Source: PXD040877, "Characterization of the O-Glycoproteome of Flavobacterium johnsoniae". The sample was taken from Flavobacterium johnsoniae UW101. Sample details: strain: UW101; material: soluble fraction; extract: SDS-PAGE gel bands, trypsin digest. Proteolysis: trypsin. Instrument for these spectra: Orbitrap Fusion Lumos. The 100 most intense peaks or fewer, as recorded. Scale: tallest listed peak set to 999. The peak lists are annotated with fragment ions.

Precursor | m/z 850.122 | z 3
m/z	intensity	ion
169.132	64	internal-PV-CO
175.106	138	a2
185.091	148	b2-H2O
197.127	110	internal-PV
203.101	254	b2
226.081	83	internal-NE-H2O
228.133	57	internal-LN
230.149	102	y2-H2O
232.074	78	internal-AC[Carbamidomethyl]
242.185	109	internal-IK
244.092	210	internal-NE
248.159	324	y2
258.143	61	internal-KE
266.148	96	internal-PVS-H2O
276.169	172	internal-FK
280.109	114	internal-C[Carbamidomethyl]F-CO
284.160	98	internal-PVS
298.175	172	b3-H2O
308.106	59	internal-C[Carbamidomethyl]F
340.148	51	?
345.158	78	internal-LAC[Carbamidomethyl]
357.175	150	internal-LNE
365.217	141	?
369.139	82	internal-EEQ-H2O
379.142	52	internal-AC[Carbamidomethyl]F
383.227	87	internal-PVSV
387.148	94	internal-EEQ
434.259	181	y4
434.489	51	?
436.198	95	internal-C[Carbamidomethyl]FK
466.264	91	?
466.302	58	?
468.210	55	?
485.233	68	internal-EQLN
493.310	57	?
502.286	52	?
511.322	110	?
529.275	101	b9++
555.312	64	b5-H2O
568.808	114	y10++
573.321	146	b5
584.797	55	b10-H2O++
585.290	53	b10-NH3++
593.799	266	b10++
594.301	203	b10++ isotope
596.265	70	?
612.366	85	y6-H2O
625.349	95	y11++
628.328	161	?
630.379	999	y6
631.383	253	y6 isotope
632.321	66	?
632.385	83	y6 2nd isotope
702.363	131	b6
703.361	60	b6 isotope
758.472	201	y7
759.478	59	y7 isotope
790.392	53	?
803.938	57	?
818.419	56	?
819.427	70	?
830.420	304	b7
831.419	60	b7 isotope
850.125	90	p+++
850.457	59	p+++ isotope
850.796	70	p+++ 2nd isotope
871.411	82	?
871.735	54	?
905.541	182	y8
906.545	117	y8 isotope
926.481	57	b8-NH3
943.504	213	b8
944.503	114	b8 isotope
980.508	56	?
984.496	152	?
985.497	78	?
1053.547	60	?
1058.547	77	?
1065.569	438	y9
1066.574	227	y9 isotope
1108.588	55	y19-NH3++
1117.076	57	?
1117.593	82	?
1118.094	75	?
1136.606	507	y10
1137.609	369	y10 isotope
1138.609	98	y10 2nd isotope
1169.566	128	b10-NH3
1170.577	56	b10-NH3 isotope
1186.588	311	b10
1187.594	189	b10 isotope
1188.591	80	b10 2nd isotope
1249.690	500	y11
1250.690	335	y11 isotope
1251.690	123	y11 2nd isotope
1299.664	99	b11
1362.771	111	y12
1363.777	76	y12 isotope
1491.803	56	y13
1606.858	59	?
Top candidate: TTIKEEQLNEILAC[Carbamidomethyl]FKPVSVTK
Estimated confidence: confident
Calculated monoisotopic mass: 2547.3618 Da | Intensity explained: 85% | Bond coverage: 15 of 21 | Source protein: Cyclic nucleotide-binding protein (Fjoh_3217, A5FEX7) | Protein positions: 13-34 | Observed mass: 2547.344 Da | Residues whose order the peaks leave open: I3-E5, P17-V18, S19-V20, T21-K22